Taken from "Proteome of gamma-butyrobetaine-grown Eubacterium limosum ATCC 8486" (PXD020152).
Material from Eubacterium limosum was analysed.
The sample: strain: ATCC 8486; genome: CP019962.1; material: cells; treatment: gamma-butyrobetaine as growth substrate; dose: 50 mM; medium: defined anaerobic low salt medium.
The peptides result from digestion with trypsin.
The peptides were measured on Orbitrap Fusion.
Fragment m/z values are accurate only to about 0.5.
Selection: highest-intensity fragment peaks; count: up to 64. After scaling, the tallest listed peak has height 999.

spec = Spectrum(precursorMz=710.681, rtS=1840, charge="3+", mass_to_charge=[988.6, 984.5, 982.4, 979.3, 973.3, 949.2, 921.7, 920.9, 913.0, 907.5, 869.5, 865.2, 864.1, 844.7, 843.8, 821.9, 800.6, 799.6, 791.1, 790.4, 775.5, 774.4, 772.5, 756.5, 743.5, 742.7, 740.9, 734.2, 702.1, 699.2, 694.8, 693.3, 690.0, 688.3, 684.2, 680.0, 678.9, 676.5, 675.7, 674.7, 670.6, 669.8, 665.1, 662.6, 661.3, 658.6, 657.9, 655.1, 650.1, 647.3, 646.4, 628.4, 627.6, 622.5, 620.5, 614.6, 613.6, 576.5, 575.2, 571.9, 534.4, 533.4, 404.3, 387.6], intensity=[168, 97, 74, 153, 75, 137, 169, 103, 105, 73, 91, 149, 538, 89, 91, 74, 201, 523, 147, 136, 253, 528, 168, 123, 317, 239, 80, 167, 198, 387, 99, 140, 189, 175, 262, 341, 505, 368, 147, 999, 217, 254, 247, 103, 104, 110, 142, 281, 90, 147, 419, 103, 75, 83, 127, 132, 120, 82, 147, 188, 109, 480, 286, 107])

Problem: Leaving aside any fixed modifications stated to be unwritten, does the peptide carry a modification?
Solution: Yes, report carbamidomethylation on C10.

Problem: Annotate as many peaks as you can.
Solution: y3 = 404.3 | y4 = 533.4 | y4 iso1 = 534.4 | b10++ = 571.9 | b11++ or y10-H2O++ = 622.5 | b5 or y5-H2O = 628.4 | y5 = 646.4 | y5 iso1 = 647.3 | b12++ = 678.9 | b7 = 772.5 | y6 = 774.4 | y6 iso1 = 775.5 | b14++ = 799.6 | b15++ = 864.1 | b8 = 869.5 | b9 = 982.4 | y8 = 988.6

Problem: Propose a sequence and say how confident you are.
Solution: VHLYDGSPLC[Carbamidomethyl]TLQLENDR
Conf.: 0.99

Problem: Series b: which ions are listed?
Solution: b7, b8, b9, b10, b12, b14 and b15.

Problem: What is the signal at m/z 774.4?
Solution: mz=774.4; ion=y6; description=the last 6 residues (QLENDR), charge 1+